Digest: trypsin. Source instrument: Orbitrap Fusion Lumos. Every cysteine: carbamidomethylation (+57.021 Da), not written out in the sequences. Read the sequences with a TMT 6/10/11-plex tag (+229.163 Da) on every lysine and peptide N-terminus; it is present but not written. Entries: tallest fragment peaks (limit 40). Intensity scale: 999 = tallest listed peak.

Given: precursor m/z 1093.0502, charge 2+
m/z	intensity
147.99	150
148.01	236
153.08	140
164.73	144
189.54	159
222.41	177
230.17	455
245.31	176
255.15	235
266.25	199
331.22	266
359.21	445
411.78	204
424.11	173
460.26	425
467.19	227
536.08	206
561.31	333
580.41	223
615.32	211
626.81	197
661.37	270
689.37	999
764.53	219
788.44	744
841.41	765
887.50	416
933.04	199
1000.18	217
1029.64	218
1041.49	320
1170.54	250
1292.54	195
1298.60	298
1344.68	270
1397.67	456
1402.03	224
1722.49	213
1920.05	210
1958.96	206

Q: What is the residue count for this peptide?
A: Peptide length = 18 residues.

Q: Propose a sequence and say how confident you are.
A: ETTQVVQEAEPESGAQPR, probability 99%

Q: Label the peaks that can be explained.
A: intact tag 230.17, y(2)-NH3 255.15, a(1) 331.22, b(1) 359.21, b(2) 460.26, b(3) 561.31, y(6) 615.32, a(4) 661.37, b(4) 689.37, b(5) 788.44, y(8) 841.41, b(6) 887.50, y(10) 1041.49, y(11) 1170.54, y(12) 1298.60, b(10) 1344.68, y(13) 1397.67